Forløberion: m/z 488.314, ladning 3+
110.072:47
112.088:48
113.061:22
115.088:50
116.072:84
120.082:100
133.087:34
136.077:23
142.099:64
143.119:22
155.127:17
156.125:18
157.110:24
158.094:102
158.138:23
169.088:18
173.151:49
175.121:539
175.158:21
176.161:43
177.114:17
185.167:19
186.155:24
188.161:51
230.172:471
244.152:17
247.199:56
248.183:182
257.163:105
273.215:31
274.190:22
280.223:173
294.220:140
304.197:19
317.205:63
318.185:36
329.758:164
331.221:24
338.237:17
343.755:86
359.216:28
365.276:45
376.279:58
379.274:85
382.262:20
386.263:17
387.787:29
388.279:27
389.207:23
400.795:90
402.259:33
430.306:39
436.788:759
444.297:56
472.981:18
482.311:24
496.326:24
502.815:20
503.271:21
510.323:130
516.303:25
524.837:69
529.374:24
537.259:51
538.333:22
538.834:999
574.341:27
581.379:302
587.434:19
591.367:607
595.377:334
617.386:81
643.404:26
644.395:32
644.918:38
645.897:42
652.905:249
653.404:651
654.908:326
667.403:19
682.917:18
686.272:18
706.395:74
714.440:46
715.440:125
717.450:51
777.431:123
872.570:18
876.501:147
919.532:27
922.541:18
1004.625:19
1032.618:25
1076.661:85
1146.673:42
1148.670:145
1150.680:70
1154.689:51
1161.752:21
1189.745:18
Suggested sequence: [+229.1629]-K[+229.1629]WVFGVLR, likely, 75%; or [+229.1629]-K[+229.1629]WVFGLVR, long shot, 10%
The order of two neighbouring residues is in doubt.
Fragment matches under the best match:
112.088 → immonium R-NH3
120.082 → immonium F
157.110 → y1-H2O
158.094 → y1-NH3
175.121 → y1
230.172 → tag ion
294.220 → b1^2
436.788 → b3^2
444.297 → y4
482.311 → precursor-H2O^3
510.323 → b4^2
538.834 → b5^2
574.341 → y5-NH3
587.434 → b1
591.367 → y5
644.918 → b7^2
872.570 → b3
876.501 → y7
1076.661 → b5

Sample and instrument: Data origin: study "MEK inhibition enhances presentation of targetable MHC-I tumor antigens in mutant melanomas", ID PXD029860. The sample derives from Homo sapiens. Proteins were digested with trypsin. Instrument and fragmentation method: Orbitrap Exploris 480, HCD.